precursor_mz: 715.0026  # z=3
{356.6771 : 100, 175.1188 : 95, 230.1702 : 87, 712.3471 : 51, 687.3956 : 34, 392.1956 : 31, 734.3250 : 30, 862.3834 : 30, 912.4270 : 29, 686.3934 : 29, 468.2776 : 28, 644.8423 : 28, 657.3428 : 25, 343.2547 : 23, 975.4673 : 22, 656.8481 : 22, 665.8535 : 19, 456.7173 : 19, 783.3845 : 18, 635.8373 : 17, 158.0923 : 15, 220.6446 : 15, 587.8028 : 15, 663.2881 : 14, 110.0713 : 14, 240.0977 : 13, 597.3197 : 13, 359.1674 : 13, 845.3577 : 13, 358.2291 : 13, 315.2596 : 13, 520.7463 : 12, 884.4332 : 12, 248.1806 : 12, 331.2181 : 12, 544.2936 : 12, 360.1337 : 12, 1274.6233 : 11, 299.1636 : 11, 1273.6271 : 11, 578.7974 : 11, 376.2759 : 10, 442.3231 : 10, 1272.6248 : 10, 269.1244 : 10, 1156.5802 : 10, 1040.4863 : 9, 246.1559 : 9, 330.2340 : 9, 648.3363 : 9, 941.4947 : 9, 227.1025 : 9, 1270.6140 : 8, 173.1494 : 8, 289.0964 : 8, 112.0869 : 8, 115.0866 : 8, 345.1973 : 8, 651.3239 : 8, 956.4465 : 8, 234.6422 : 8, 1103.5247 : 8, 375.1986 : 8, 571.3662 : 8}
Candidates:
#1 (+229.16)-THEDAEQQLQAC(+57.02)QAER, near certain, 99%
Formula: C83[13C]4H140N27[15N]O33S | Calculated mass: 2141.9963 Da | Precursor mass error: -4.8 ppm | Bonds covered: 13 of 15 | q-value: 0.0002 | Protein: B-cell differentiation antigen CD72 (Cd72, P21855) | Location: 177-192 | Residues whose order the peaks leave open: C12-Q13, A14-E15
Fragment annotation:
356.6771	b4++
175.1188	y1
230.1702	tag ion
712.3471	b4
392.1956	b5++
734.3250	y6
862.3834	y7
912.4270	b6
468.2776	b2
975.4673	y8
456.7173	b6++
783.3845	b5
158.0923	y1-NH3
663.2881	y5
110.0713	H immonium
597.3197	b3
845.3577	y7-NH3
520.7463	b7++
884.4332	a6
331.2181	b1
360.1337	int QAC(+57.02)
299.1636	b3++
1040.4863	b7
289.0964	int C(+57.02)Q
112.0869	R-NH3 immonium
234.6422	b2++
1103.5247	y9
375.1986	y3

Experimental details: The study covers Homo sapiens and Mus musculus. Cryo-pulverized tumors lysed in 8M urea, LysC/trypsin digested, TMT11 labelled, high-pH RP fractionated (96 to 25 fractions); Fe-NTA phosphopeptide enrichment; Easy-nLC 1200 with Orbitrap Fusion Lumos, HCD. Sample conditions: material: patient-derived xenograft tumor; clinical group: ER-positive breast cancer; fraction: 04. The proteins underwent trypsin digestion. The fragmentation method was HCD.